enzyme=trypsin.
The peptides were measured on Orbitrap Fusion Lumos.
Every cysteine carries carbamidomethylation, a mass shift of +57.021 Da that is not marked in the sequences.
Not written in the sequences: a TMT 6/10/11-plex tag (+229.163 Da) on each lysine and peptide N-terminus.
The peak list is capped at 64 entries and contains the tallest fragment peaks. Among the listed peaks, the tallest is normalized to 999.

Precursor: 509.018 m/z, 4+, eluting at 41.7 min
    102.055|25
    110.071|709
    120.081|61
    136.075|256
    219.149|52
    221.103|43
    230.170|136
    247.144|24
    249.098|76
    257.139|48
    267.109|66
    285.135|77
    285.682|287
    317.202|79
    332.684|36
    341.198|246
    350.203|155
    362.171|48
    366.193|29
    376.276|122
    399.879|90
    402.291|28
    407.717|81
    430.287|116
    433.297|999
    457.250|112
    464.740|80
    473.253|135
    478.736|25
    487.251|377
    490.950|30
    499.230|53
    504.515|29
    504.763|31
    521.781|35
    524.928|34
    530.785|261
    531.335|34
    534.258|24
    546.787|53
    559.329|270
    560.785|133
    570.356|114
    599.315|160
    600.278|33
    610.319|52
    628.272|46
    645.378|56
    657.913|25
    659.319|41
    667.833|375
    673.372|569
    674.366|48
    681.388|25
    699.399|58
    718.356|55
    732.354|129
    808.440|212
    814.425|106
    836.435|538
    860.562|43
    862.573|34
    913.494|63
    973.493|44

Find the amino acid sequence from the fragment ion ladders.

The neutral mass is 2032.043 Da for the 4+ precursor at m/z 509.018.

y series read C-terminus first; origin at water plus a proton (19.018):
y1 376.276: +357.258 = K(+229.16)
y2 433.297: +57.021 = G
y3 570.356: +137.059 = H
y4 699.399: +129.043 = E
y5 814.425: +115.026 = D
y6 913.494: +99.069 = V
Subtract the last y ion from the whole peptide (MH+): 1119.56 = a gap, left open

b series, N-terminal end first, starting from the mass of a proton (1.007):
b1 317.202: +316.195 = S with the terminal +229.16
b2 430.287: +113.085 = L/I
b3 559.329: +129.042 = E
b4 673.372: +114.043 = N
b5 836.435: +163.063 = Y
b6 973.493: +137.058 = H

b 973.493 plus y 913.494 differs from the neutral mass plus two protons by 147.07 = F

For the matched peptide, SLENYHFVDEHGK, the calculated mass is 2032.042 Da. These steps cannot tell L from I.

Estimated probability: 99%
Matched peaks: 102.06 [Imm-E] | 110.07 [Imm-H] | 120.08 [Imm-F] | 136.08 [Imm-Y] | 219.15 [internal FV-CO] | 230.17 [tag ion] | 247.14 [internal FV] | 249.10 [internal EH-H2O] | 257.14 [internal HF-CO] | 267.11 [internal EH] | 285.14 [internal HF] | 285.68 [y3 2+] | 317.20 [b1] | 341.20 [y4-H2O 2+] | 350.20 [y4 2+] | 362.17 [internal FVD] | 376.28 [y1] | 399.88 [y8 3+] | 402.29 [a2] | 407.72 [y5 2+] | 430.29 [b2] | 433.30 [y2] | 457.25 [y6 2+] | 478.74 [b6-NH3 2+] | 487.25 [b6 2+] | 499.23 [internal HFVD] | 504.52 [prec-H2O 4+] | 504.76 [prec-NH3 4+] | 521.78 [y7-H2O 2+] | 530.79 [y7 2+] | 531.34 [a3] | 534.26 [b11 3+] | 559.33 [b3] | 560.79 [b7 2+] | 570.36 [y3] | 599.32 [y8 2+] | 610.32 [b8 2+] | 645.38 [a4] | 659.32 [b9-NH3 2+] | 667.83 [b9 2+] | 673.37 [b4] | 681.39 [y4-H2O] | 699.40 [y4] | 732.35 [b10 2+] | 808.44 [a5] | 814.43 [y5] | 836.44 [b5] | 913.49 [y6] | 973.49 [b6]